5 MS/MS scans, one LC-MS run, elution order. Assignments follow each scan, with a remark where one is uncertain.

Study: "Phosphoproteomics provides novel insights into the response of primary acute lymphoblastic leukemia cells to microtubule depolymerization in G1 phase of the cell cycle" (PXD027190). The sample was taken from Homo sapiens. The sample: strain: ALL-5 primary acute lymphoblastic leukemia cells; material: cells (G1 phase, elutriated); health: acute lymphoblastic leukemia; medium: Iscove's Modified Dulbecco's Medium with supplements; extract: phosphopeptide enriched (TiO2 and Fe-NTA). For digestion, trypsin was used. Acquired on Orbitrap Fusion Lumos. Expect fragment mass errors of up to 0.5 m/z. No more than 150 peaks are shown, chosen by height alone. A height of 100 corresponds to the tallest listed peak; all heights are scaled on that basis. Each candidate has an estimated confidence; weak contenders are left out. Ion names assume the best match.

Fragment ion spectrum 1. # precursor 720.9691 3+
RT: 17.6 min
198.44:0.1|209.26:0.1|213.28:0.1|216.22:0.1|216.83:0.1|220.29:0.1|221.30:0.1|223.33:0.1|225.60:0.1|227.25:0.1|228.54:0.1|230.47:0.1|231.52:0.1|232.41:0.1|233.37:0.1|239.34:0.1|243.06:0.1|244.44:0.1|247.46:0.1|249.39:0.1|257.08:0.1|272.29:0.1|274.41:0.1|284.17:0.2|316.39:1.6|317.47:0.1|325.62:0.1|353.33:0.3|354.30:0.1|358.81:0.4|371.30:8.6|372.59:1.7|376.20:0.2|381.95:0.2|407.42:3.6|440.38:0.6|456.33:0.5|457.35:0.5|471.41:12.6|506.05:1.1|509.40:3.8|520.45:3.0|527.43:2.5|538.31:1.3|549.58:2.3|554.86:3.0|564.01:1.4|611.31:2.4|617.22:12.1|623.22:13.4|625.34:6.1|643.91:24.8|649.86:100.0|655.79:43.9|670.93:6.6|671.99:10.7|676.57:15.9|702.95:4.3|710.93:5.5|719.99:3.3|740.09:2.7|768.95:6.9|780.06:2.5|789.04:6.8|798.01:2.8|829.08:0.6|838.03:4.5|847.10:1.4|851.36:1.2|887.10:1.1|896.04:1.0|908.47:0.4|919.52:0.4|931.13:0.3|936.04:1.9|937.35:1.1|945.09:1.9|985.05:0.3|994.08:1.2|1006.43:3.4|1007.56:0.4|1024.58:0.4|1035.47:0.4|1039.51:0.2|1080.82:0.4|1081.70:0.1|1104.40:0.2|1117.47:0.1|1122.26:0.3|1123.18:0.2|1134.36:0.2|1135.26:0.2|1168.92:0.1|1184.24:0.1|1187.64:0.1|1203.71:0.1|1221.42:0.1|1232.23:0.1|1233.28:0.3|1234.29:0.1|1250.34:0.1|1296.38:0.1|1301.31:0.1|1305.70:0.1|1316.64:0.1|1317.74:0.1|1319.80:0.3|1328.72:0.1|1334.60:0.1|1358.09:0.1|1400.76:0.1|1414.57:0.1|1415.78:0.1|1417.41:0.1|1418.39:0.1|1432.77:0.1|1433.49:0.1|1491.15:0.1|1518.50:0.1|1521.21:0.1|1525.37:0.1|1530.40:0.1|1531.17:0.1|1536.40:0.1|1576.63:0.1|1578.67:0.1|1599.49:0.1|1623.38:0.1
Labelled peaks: y(3) +PVR 371.30 | y(5) +SS[Phospho] 625.34 | b(11)²⁺ 768.95 | y(5)-H3PO4 527.43 | y(8)-H2O²⁺ 509.40 | b(6)-H3PO4²⁺ 407.42 | b(7)-H3PO4²⁺ 471.41 | b(8)-H2O²⁺ 554.86
Sequence: [TMT6plex]-SSARLS[Phospho]QSS[Phospho]QDSS[Phospho]PVR
Posterior probability: 40%
Next best: [TMT6plex]-SSARLS[Phospho]QS[Phospho]SQDSS[Phospho]PVR, probability 30%; [TMT6plex]-S[Phospho]SARLSQSS[Phospho]QDSS[Phospho]PVR, probability 5%; [TMT6plex]-SS[Phospho]ARLSQSS[Phospho]QDSS[Phospho]PVR, probability 5%; something unlisted, probability 20%
Too few site-determining ions to place the modification firmly.

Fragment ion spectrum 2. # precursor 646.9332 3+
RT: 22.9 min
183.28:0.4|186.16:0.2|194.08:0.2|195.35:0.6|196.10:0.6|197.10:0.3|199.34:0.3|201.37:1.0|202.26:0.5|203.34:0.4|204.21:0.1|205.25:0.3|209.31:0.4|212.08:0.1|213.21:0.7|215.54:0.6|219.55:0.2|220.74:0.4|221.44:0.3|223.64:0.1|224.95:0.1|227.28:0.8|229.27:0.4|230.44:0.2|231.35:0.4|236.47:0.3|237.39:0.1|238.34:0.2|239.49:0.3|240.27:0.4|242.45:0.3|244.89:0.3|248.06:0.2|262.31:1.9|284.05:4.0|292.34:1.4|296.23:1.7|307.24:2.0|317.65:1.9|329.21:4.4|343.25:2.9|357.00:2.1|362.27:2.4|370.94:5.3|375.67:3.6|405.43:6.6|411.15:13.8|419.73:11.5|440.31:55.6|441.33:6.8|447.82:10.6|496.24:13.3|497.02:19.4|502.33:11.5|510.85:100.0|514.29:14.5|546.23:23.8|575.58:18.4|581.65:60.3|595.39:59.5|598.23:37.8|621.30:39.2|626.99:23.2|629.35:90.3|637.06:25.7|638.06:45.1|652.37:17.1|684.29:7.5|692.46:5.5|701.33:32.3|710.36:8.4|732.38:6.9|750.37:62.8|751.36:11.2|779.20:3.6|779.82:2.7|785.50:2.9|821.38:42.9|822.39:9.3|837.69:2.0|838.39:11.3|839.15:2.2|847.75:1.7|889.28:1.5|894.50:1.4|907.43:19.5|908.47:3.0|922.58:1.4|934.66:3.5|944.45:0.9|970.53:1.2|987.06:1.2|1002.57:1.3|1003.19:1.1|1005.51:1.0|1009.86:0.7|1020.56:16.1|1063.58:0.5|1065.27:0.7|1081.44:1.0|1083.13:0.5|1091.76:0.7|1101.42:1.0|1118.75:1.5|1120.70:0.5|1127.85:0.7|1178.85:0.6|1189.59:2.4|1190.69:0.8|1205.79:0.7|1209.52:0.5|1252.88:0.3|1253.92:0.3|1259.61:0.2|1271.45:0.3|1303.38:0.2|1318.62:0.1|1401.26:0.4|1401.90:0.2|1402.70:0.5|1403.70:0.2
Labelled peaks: y(3) +PAR 343.25 | y(4) +P 440.31 | y(5) +T[Phospho] 621.30 | y(6) +E 750.37 | y(6)²⁺ 375.67 | y(7) +A 821.38 | y(7)²⁺ 411.15 | y(8) +I 934.66 | b(5) 838.39 | b(5)²⁺ 419.73 | b(8) +S[Phospho]IA 1189.59 | b(8)²⁺ 595.39 | y(6)-H3PO4 652.37 | y(6)-H2O 732.38 | y(7)-H3PO4²⁺ 362.27 | y(9)-H3PO4²⁺ 502.33 | b(3)-H3PO4 514.29 | b(4)-NH3 692.46 | b(6)-H3PO4 907.43 | b(7)-H3PO4 1020.56 | b(7)-H3PO4²⁺ 510.85 | b(8)-H3PO4²⁺ 546.23 | b(10)-H3PO4²⁺ 701.33 | y(4) iso1 441.33 | y(6) iso1 751.36 | y(7) iso1 822.39 | b(6)-H3PO4 iso1 908.47 | b(8) iso1 1190.69
Sequence: [TMT6plex]-SNT[Phospho]PES[Phospho]IAET[Phospho]PPAR
Posterior probability: 90%
Next best: [TMT6plex]-S[Phospho]NTPES[Phospho]IAET[Phospho]PPAR, probability 5%
Too few site-determining ions to place the modification firmly.
Intensity explained: 57%

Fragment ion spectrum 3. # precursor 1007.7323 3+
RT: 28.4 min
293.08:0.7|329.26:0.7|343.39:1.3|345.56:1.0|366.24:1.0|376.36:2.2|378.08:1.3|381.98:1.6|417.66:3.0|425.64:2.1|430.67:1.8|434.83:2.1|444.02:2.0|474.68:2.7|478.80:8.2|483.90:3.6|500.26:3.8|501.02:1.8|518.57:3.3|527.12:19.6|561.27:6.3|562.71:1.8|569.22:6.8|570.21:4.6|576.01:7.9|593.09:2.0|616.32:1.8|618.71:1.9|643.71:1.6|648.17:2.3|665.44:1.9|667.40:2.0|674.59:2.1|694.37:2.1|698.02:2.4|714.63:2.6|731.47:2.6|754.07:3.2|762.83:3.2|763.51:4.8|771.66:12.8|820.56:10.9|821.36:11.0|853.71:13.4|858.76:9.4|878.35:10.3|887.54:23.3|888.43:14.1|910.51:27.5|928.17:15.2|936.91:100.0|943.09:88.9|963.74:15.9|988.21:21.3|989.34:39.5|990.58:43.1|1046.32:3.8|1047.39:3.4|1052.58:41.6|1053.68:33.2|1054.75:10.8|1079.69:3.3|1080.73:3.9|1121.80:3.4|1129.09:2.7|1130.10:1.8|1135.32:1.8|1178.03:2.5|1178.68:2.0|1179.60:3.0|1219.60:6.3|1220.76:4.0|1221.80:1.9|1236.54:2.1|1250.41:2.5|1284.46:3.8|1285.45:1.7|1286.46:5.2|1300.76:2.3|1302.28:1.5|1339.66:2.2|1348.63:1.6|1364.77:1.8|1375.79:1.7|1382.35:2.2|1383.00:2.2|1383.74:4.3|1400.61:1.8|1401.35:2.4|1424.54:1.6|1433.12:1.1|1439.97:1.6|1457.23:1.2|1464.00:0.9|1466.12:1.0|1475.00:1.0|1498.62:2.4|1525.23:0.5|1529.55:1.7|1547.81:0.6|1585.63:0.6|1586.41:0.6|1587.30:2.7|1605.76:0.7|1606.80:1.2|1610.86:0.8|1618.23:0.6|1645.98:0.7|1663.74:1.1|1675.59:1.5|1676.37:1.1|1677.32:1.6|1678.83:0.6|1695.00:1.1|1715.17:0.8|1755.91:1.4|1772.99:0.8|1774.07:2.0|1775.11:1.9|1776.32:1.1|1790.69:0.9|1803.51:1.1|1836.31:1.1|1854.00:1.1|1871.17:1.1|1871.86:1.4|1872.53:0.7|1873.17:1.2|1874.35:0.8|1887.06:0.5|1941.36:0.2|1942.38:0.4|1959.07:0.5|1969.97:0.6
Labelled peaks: y(6) 674.59 | y(8) +PS 858.76 | y(10) +PP 1052.58 | y(10)²⁺ 527.12 | y(11) +S[Phospho] 1219.60 | y(15)²⁺ 887.54 | y(17)²⁺ +SD 988.21 | y(20)²⁺ +PS[Phospho]D 1178.03 | b(2) +[TMT6plex]-NR 500.26 | b(6) 1046.32 | b(10)²⁺ 762.83 | b(11)²⁺ +D 820.56 | y(15)-H2O²⁺ 878.35 | y(19)-H3PO4²⁺ 1080.73 | y(20)-H3PO4²⁺ 1129.09 | b(3)-H3PO4 569.22 | b(6)-H3PO4²⁺ 474.68 | b(7)-H3PO4²⁺ 518.57 | b(8)-H3PO4²⁺ 576.01 | b(11)-H3PO4²⁺ 771.66 | y(10) iso1 1053.68 | y(11) iso1 1220.76
Sequence: [TMT6plex]-NRS[Phospho]PS[Phospho]DSDM[Oxidation]EDYS[Phospho]PPPSLSEVAR
Posterior probability: 40%
Next best: [TMT6plex]-NRS[Phospho]PSDS[Phospho]DM[Oxidation]EDYS[Phospho]PPPSLSEVAR, probability 40%; [TMT6plex]-NRSPS[Phospho]DS[Phospho]DM[Oxidation]EDYS[Phospho]PPPSLSEVAR, probability 10%
Too few site-determining ions to place the modification firmly.

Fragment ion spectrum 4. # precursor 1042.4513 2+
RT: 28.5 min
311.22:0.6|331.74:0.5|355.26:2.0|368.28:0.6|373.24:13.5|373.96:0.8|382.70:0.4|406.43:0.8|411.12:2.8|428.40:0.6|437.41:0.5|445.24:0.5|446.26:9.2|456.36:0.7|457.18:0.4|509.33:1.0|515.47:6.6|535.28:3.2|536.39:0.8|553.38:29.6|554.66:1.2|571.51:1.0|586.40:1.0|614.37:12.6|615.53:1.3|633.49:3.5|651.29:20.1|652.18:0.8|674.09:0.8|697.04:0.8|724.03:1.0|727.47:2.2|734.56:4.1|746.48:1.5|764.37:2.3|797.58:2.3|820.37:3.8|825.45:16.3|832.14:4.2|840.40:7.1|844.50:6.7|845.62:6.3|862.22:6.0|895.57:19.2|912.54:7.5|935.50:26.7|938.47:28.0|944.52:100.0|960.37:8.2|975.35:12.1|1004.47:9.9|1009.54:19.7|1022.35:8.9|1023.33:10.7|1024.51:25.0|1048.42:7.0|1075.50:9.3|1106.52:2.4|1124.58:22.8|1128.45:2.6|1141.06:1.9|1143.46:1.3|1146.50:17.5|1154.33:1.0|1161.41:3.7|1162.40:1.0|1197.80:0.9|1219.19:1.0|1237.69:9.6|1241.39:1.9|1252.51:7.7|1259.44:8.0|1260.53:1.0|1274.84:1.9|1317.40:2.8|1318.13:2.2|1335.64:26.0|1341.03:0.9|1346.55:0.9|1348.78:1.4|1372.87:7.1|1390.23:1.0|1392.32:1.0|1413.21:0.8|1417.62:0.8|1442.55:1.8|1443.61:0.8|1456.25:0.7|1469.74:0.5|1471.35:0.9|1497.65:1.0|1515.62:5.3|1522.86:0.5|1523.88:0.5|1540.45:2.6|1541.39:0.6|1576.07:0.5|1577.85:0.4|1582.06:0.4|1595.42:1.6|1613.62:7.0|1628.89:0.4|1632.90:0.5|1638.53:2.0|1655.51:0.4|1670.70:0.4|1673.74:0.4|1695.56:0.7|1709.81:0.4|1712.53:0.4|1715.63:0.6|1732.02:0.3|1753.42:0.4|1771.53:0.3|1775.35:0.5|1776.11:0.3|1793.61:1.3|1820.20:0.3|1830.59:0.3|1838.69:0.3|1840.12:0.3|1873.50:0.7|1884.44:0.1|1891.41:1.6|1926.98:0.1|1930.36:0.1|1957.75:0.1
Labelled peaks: y(3) +PTR 373.24 | y(5) +PT[Phospho] 651.29 | y(7) +QT[Phospho] 960.37 | y(8) +D 1075.50 | y(9) +A 1146.50 | y(10) +I 1259.44 | y(13) +S[Phospho]VI 1638.53 | b(2) +[TMT6plex]-TD 446.26 | b(5) +S[Phospho]VI 825.45 | b(6) +I 938.47 | b(7) +A 1009.54 | b(8) +D 1124.58 | b(9) +Q 1252.51 | y(3)-H2O 355.26 | y(5)-H3PO4 553.38 | y(9)-H3PO4 1048.42 | y(9)-H2O 1128.45 | y(10)-H3PO4 1161.41 | b(3)-H3PO4 515.47 | b(4)-H3PO4 614.37 | b(5)-H3PO4 727.47 | b(6)-H3PO4 840.40 | b(8)-H2O 1106.52 | b(10)-H3PO4 1335.64 | b(12)-H3PO4 1613.62 | b(4)-H3PO4 iso1 615.53 | y(5) iso1 652.18 | y(10)-H3PO4 iso1 1162.40 | y(10) iso1 1260.53
Sequence: [TMT6plex]-TDS[Phospho]VIIADQT[Phospho]PT[Phospho]PTR
Posterior probability: 90%
Next best: [TMT6plex]-T[Phospho]DSVIIADQT[Phospho]PT[Phospho]PTR, probability 5%
Too few site-determining ions to place the modification firmly.
Intensity explained: 46%

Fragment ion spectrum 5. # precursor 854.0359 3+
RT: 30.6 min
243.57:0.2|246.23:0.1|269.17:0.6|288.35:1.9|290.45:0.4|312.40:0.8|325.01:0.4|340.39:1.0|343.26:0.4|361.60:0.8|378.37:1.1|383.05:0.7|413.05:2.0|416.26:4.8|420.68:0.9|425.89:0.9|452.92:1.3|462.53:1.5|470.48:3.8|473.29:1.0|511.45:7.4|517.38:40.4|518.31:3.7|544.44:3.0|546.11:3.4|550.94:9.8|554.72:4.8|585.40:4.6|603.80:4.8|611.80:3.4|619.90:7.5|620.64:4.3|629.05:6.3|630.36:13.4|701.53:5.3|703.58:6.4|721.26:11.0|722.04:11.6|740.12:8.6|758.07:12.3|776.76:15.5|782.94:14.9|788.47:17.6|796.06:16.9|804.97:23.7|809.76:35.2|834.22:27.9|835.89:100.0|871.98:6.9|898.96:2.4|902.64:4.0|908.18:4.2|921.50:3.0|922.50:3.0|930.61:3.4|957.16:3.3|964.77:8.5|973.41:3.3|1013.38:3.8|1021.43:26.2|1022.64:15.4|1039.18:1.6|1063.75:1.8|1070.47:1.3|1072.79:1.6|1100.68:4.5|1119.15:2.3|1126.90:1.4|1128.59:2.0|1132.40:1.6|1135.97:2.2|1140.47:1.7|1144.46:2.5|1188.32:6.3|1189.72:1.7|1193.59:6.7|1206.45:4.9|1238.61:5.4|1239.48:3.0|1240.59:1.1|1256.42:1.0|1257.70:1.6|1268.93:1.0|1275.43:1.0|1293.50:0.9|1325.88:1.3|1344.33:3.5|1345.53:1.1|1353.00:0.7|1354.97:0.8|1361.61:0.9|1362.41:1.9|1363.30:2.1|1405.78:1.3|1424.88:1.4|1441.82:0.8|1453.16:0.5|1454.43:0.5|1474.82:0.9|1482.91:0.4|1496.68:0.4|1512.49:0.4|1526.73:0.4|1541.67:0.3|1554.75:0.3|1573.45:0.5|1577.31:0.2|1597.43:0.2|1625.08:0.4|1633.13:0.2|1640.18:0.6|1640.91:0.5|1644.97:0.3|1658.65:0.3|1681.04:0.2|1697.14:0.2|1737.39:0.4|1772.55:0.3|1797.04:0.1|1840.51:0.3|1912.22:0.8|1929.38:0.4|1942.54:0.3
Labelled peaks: y(3) +QLR 416.26 | y(4) +T 517.38 | y(5) +I 630.36 | y(6) +A 701.53 | y(7) +S 788.47 | y(10) +PTN 1100.68 | y(10)²⁺ 550.94 | b(9) 1206.45 | b(15)²⁺ 930.61 | b(20)²⁺ 1193.59 | y(11)-H3PO4²⁺ 585.40 | y(12)-H3PO4²⁺ 629.05 | b(4)-H3PO4 544.44 | b(7)-H3PO4 922.50 | b(8)-H3PO4 1021.43 | b(9)-H2O 1188.32 | b(15)-H2O²⁺ 921.50 | b(17)-H3PO4²⁺ 973.41 | b(17)-H2O²⁺ 1013.38 | b(20)-H3PO4²⁺ 1144.46 | y(13)²⁺ or b(5)-H2O 721.26 | y(4) iso1 518.31
Sequence: [TMT6plex]-TGSS[Phospho]PNS[Phospho]VSSS[Phospho]PTNSAITQLR
Posterior probability: 35%
Next best: [TMT6plex]-T[Phospho]GSS[Phospho]PNSVSSS[Phospho]PTNSAITQLR, probability 15%; [TMT6plex]-T[Phospho]GSSPNS[Phospho]VSSS[Phospho]PTNSAITQLR, probability 15%; [TMT6plex]-TGS[Phospho]S[Phospho]PNSVSSS[Phospho]PTNSAITQLR, probability 10%; something unlisted, probability 25%
Too few site-determining ions to place the modification firmly.